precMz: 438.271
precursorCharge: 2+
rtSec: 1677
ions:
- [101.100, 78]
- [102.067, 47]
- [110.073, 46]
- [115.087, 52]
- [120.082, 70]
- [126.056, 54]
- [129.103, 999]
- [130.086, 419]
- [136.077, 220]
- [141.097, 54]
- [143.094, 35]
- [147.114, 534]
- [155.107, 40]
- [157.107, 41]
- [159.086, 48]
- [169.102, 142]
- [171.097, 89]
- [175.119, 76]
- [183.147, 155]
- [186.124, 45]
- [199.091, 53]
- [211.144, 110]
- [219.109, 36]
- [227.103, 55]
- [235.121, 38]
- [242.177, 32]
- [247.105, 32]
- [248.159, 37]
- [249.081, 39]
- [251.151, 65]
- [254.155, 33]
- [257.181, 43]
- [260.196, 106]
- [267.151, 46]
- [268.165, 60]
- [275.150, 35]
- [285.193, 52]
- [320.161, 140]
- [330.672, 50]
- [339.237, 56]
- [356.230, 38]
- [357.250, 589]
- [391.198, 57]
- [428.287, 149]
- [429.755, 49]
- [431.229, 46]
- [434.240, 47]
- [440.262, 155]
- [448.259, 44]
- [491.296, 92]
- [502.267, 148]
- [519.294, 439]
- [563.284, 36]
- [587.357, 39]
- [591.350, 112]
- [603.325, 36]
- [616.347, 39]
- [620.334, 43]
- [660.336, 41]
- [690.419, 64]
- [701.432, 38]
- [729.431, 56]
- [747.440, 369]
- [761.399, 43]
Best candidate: KGVYAPLK - high
Modifications: none; Explained intensity: 71%; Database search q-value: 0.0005; Protein: protein disulfide-isomerase (KY290_031717, A0ABQ7UA10); Taxon: Solanum tuberosum
Annotation: 129.103 is y1-H2O | 357.250 is y3 | 147.114 is y1 | 519.294 is b5 | 130.086 is y1-NH3 | 747.440 is y7 | 136.077 is imm. Y | 428.287 is y4 | 502.267 is b5-NH3 | 320.161 is int(GVY) | 591.350 is y5 | 211.144 is int(PL) | 260.196 is y2 | 491.296 is a5 | 690.419 is y6 | 268.165 is b3-NH3 | 391.198 is int(GVYA) | 339.237 is y3-H2O | 729.431 is b7 | 285.193 is b3 | 429.755 is parent-NH3²⁺ | 431.229 is b4-NH3 | 186.124 is b2 | 448.259 is b4 | 616.347 is b6 | 701.432 is a7

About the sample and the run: The sample is from Solanum tuberosum. Lyophilized tuber tissue solubilized in ammonium bicarbonate/SDS, acetone precipitated, Lys-C and trypsin digested; nanoACQUITY BEH C18 nano-LC (5-35% acetonitrile, 180 min) coupled to Q Exactive, data-dependent MS/MS. Protease for the digest: trypsin. Instrument = Q Exactive.